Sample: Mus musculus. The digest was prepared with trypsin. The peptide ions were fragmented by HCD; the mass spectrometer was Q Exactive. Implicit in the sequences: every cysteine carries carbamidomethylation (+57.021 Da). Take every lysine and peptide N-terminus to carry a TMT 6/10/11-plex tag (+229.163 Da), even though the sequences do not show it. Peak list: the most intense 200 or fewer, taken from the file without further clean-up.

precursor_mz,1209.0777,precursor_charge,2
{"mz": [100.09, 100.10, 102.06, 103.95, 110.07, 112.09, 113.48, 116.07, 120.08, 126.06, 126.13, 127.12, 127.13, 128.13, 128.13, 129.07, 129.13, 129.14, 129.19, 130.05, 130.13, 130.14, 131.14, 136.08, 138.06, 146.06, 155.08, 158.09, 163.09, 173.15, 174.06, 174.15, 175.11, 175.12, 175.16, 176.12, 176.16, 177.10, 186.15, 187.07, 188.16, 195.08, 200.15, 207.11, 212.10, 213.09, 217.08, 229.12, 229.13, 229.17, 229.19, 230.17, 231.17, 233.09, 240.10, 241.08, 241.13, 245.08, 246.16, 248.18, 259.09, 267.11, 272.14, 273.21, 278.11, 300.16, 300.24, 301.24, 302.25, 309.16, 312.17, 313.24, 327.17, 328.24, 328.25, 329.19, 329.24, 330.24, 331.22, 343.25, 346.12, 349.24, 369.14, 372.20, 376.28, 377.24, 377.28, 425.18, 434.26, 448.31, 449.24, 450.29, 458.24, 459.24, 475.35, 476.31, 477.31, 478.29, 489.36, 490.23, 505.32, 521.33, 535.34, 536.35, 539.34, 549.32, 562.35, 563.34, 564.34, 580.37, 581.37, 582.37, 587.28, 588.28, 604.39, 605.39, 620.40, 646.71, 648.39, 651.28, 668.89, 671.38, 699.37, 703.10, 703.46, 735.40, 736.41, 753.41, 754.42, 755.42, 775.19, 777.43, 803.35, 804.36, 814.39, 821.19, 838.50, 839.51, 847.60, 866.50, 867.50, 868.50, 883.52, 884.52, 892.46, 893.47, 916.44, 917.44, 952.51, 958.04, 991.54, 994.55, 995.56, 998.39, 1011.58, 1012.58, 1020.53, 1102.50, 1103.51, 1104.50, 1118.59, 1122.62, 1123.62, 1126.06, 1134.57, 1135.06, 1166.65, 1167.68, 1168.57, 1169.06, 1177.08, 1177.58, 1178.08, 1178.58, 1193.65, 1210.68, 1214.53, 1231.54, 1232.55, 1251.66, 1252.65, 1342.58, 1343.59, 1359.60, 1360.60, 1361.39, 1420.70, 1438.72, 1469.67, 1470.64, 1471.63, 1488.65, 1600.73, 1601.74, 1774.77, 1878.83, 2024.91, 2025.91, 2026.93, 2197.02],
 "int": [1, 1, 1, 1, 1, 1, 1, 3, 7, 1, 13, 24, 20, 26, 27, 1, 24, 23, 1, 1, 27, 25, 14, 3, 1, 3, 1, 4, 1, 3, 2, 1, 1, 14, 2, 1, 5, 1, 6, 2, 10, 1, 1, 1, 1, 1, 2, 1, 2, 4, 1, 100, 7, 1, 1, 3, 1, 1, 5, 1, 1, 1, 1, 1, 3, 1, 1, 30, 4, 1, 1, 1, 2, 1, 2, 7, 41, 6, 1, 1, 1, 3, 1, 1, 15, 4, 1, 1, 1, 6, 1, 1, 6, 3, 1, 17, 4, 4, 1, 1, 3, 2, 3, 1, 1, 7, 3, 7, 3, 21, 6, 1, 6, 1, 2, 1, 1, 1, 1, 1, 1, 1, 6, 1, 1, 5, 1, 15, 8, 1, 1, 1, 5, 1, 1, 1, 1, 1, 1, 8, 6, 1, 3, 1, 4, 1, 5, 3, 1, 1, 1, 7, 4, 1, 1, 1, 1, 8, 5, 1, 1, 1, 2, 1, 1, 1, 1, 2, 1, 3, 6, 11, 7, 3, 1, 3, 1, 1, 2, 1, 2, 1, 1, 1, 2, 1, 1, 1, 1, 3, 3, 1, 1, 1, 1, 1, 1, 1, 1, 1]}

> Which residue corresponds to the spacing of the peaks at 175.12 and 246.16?
The residue mass of alanine (A) is 71.04, which matches the gap of 71.04.

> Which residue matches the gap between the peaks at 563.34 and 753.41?
The difference is 190.07, which corresponds to tryptophan (W) with oxidation to kynurenine, residue mass 190.07.

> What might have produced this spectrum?
VFSW(+3.99)LQQEGELSEEEM(+15.99)AR (90%)

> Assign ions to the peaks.
cleaved tag = 230.17, b1 = 329.24, a1 = 301.24, reporter ion = 130.13, reporter ion = 128.13, reporter ion = 128.13, reporter ion = 130.14, reporter ion = 127.12, reporter ion = 129.13, reporter ion = 129.14, reporter ion = 127.13, b2 = 476.31, b4 = 753.41, y1 = 175.12, reporter ion = 131.14, reporter ion = 126.13, p-CH4SO²⁺+i = 1177.58, b5 = 866.50, y10-CH4SO = 1102.50, b4+i = 754.42, y3-CH4SO = 329.19, p-CH4SO²⁺+2i = 1178.08, cleaved tag+i = 231.17, imm. F = 120.08, b6 = 994.55, b3 = 563.34, p-CH4SO²⁺ = 1177.08, b5+i = 867.50, a2 = 448.31, y5-CH4SO = 587.28, b1+i = 330.24, y4-CH4SO = 458.24, y8-CH4SO = 916.44, b4-H2O = 735.40, y2 = 246.16, y7-CH4SO = 803.35, y10-CH4SO+i = 1103.51, b6+i = 995.56, y1-NH3 = 158.09, b2+i = 477.31, a1+i = 302.25, b3+i = 564.34, a3 = 535.34, y8-CH4SO+i = 917.44, y4-CH4SO+i = 459.24, p-CH4SO²⁺+3i = 1178.58, y2-NH3 = 229.13, b7 = 1122.62, b8 = 1251.66, imm. R-NH3 = 112.09, y17-CH4SO+i = 2025.91, imm. E = 102.06, b5+2i = 868.50, b4+2i = 755.42, a5 = 838.50, y17-CH4SO+2i = 2026.93, y7-CH4SO+i = 804.36, a5+i = 839.51, b4-H2O+i = 736.41, y1+i = 176.12, int FSW(+3.99) = 425.18, a3+i = 536.35, y5-CH4SO+i = 588.28, y17-CH4SO = 2024.91, y11-CH4SO = 1231.54, y12-CH4SO = 1359.60, y5 = 651.28, int GEL = 300.16, b10-NH3 = 1420.70, int SEE = 346.12

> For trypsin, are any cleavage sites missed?
Count: 0.